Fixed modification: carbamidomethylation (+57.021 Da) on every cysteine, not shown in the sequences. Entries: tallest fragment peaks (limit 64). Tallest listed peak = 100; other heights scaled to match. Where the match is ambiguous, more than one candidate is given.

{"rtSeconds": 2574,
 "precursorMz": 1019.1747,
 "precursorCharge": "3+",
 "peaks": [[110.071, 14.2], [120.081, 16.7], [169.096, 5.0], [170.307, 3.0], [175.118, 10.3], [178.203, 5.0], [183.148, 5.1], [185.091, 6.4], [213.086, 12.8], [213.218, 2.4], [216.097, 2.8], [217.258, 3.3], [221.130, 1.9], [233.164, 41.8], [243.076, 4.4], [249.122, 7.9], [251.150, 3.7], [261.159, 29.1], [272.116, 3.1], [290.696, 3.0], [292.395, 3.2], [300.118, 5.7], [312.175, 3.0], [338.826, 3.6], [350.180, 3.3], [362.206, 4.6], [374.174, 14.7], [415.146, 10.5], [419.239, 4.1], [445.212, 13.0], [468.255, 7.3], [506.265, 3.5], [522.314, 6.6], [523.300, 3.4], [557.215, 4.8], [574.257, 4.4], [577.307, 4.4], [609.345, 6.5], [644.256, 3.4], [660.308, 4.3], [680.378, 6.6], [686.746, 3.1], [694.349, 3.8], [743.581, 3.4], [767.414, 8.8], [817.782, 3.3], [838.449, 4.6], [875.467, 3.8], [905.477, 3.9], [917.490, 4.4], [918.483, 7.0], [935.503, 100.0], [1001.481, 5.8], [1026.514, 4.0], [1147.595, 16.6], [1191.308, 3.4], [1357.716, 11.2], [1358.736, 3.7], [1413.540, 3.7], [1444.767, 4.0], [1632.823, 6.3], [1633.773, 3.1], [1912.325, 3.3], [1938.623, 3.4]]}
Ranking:
1) IFTPDSDAASPALHSTSPLPDPASASPLHR	0.90
Molecular formula: C134H207N37O45; Calculated monoisotopic mass: 3054.5047 Da; Precursor error: -0.8 ppm; Share of listed intensity explained: 68%; Cleavages seen: 12 of 29; Neutral mass: 3054.502 Da; Order not shown by the fragments: I1-F2, P4-H14, S15-S17, P18-D21, P27-L28
Peak identities: 175.118 y1; 312.175 y2; 522.314 y4; 609.345 y5; 680.378 y6; 767.414 y7; 838.449 y8; 935.503 y9; 468.255 y9^2; 1357.716 y13; 1632.823 y16; 261.159 b2; 362.206 b3; 917.490 y9-18; 918.483 y9-17; 233.164 a2; 169.096 int. PA; 185.091 int. SP; 213.086 int. PD; 221.130 int. FT-28; 249.122 int. FT; 251.150 int. LH; 300.118 int. PDS; 415.146 int. PDSD; 419.239 int. PALH; 557.215 int. PDSDAA; 110.071 imm(H); 120.081 imm(F)

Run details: The sample: run type: standard. Fragmentation was carried out by HCD. Origin: chemical peptide synthesis.